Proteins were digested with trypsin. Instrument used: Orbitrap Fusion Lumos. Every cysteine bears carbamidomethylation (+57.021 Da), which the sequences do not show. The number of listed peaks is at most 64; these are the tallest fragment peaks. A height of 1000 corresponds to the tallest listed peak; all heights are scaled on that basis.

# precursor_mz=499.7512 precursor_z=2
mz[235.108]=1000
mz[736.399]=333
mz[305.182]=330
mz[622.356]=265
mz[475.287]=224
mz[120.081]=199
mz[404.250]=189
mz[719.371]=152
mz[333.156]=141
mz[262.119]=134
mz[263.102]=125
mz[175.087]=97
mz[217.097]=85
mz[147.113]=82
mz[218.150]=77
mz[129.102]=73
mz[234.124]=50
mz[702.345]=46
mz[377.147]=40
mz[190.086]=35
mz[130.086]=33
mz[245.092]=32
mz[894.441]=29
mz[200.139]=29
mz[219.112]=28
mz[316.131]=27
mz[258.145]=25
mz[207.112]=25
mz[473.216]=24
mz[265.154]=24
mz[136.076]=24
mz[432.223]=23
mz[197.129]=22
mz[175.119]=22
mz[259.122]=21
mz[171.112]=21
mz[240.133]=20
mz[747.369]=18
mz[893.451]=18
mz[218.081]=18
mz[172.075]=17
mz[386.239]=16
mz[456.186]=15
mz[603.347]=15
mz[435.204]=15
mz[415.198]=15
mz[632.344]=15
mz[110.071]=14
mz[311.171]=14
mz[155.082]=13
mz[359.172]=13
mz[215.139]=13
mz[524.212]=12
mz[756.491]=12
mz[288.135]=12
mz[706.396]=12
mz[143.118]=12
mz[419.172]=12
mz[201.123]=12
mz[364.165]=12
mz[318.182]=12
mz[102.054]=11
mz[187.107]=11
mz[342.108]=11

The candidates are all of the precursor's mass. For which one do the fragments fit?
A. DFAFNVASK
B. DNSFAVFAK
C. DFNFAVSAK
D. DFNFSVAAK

Candidate C.

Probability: 99%
Interpreted peaks:
mz,ion
147.113,y1
218.150,y2
305.182,y3
404.250,y4
475.287,y5
622.356,y6
736.399,y7
263.102,b2
377.147,b3
524.212,b4
129.102,y1-H2O
130.086,y1-NH3
200.139,y2-H2O
201.123,y2-NH3
386.239,y4-H2O
719.371,y7-NH3
245.092,b2-H2O
235.108,a2
143.118,AV-CO internal
171.112,AV internal
187.107,VS internal
219.112,FA internal
234.124,FN-CO internal
240.133,AVS-H2O internal
258.145,AVS internal
262.119,FN internal
318.182,FAV internal
333.156,NFA internal
432.223,NFAV internal
120.081,immonium F